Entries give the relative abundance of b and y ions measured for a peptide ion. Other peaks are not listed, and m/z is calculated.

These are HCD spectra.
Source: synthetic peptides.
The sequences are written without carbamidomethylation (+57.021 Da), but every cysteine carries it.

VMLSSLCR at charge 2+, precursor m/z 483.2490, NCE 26
175.119: 2 (y1), 231.116: 41 (b2), 335.150: 2 (y2), 344.200: 4 (b3), 368.195: 5 (y6++),
431.232: 1 (b4), 433.715: 3 (y7++), 448.234: 3 (y3), 535.266: 14 (y4), 622.298: 50 (y5),
735.382: 100 (y6), 866.422: 15 (y7)

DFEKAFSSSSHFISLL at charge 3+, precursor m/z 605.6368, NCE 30
132.102: 100 (y1), 245.186: 17 (y2), 263.103: 19 (b2), 392.145: 11 (b3), 520.240: 6 (b4),
539.282: 2 (y10++), 591.277: 18 (b5), 612.270: 63 (b11++), 685.804: 71 (b12++), 742.346: 31 (b13++),
785.862: 30 (b14++), 825.378: 3 (b7), 842.404: 4 (b15++), 912.410: 2 (b8), 1086.474: 10 (b10),
1223.533: 7 (b11)

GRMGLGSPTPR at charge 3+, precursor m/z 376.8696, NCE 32
136.589: 2 (y2++), 175.119: 41 (y1), 187.113: 1 (y3++), 214.130: 12 (b2), 235.640: 47 (y4++),
258.142: 9 (b5++), 272.172: 74 (y2), 279.156: 2 (y5++), 286.652: 1 (b6++), 307.666: 3 (y6++),
345.170: 4 (b3), 373.219: 40 (y3), 402.192: 36 (b4), 470.272: 100 (y4), 515.276: 26 (b5),
557.304: 11 (y5), 572.297: 52 (b6), 614.326: 13 (y6), 659.329: 11 (b7)

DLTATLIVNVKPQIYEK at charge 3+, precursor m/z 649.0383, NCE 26
147.113: 3 (y1), 229.118: 34 (b2), 276.155: 2 (y2), 330.166: 12 (b3), 389.211: 1 (y6++),
401.203: 1 (b4), 439.219: 4 (y3), 453.258: 1 (y7++), 502.251: 2 (b5), 502.792: 1 (y8++),
552.303: 2 (y4), 559.814: 3 (y9++), 609.348: 16 (y10++), 615.335: 1 (b6), 665.890: 24 (y11++),
722.432: 23 (y12++), 728.419: 1 (b7), 772.956: 60 (y13++), 777.414: 16 (y6), 808.475: 54 (y14++),
858.998: 100 (y15++), 905.509: 8 (y7), 1004.578: 3 (y8), 1118.620: 7 (y9), 1217.689: 8 (y10),
1330.773: 1 (y11)

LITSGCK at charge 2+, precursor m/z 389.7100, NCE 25
147.113: 58 (y1), 227.175: 25 (b2), 307.143: 7 (y2), 451.197: 8 (y4), 552.245: 100 (y5),
665.329: 11 (y6)

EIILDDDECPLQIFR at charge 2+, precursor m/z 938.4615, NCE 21
175.119: 26 (y1), 243.134: 42 (b2), 322.187: 62 (y2), 356.218: 65 (b3), 435.271: 64 (y3),
469.302: 24 (b4), 563.330: 29 (y4), 584.329: 14 (b5), 699.356: 7 (b6), 760.856: 41 (y12++),
773.467: 100 (y6), 814.383: 10 (b7), 817.398: 79 (y13++), 933.497: 51 (y7), 943.425: 16 (b8),
1062.540: 23 (y8), 1103.456: 26 (b9), 1177.567: 24 (y9), 1292.594: 35 (y10), 1407.621: 89 (y11),
1441.651: 21 (b12), 1520.705: 63 (y12), 1554.736: 15 (b13), 1633.789: 11 (y13), 1701.804: 8 (b14)

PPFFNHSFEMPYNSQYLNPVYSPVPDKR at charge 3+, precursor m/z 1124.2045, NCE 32
175.119: 21 (y1), 303.214: 72 (y2), 342.181: 5 (b3), 489.250: 4 (b4), 515.294: 23 (y4),
552.251: 27 (b9++), 579.319: 11 (y10++), 617.771: 16 (b10++), 636.341: 7 (y11++), 666.298: 8 (b11++),
711.415: 33 (y6), 740.352: 8 (b6), 747.829: 6 (b12++), 798.447: 38 (y7), 804.851: 12 (b13++),
827.383: 9 (b7), 848.367: 24 (b14++), 912.396: 16 (b15++), 961.510: 40 (y8), 974.452: 9 (b8),
993.928: 16 (b16++), 1050.470: 5 (b17++), 1060.579: 16 (y9), 1069.039: 5 (y18++), 1103.495: 29 (b9),
1107.491: 6 (b18++), 1157.631: 100 (y10), 1234.535: 74 (b10), 1271.674: 45 (y11), 1384.758: 20 (y12),
1494.651: 9 (b12), 1547.822: 10 (y13), 1695.726: 6 (b14)